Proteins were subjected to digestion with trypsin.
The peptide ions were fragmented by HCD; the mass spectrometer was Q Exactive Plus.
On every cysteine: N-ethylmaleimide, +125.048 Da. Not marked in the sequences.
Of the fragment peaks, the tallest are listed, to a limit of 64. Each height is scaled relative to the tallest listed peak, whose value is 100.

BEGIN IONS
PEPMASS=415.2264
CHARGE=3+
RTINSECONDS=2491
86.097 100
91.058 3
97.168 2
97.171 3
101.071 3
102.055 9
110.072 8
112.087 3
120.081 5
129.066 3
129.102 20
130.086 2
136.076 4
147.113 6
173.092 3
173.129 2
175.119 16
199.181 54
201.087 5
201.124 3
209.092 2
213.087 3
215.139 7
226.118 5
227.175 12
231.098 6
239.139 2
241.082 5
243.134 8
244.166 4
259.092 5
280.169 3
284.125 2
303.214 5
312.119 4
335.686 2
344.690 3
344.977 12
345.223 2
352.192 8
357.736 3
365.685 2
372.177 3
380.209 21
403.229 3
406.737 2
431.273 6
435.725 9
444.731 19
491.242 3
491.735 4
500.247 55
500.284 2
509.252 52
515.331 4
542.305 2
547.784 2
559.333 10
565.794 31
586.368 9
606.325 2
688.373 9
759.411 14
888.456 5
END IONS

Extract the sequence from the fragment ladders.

Precursor (3+) at m/z 415.2264: neutral mass 1242.657 Da.

The y ions, taken from the C-terminus, build up from water plus a proton (19.018):
y1 175.119: +156.101 = R
y2 303.214: +128.095 = K
y3 431.273: +128.059 = Q
y4 559.333: +128.060 = Q
y5 688.373: +129.040 = E
y6 759.411: +71.038 = A
y7 888.456: +129.045 = E
MH+ - last y ion: 355.21 = an open gap

Together the steps give <355.21>EAEQQKR, with each open stretch written as its mass.

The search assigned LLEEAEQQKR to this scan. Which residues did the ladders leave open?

LLE weighs 355.211, for the gap of 355.21.
The peptide's calculated mass is 1242.657 Da.

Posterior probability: 99%
Interpreted peaks: imm(L/I) (86.097) | imm(Q) (101.071) | imm(E) (102.055) | imm(R-NH3) (112.087) | internal EA-CO (173.092) | y1 (175.119) | a2 (199.181) | internal EA (201.087) | internal LE-CO (215.139) | b2 (227.175) | internal EE-CO (231.098) | internal EE-H2O (241.082) | internal LE (243.134) | internal EE (259.092) | y4^2+ (280.169) | y2 (303.214) | y5-H2O^2+ (335.686) | y5^2+ (344.690) | internal LEE (372.177) | y6^2+ (380.209) | y3 (431.273) | y7-H2O^2+ (435.725) | y7^2+ (444.731) | y8-H2O^2+ (500.247) | y8^2+ (509.252) | y4-NH3 (542.305) | y4 (559.333) | y9^2+ (565.794) | y5 (688.373) | y6 (759.411) | y7 (888.456)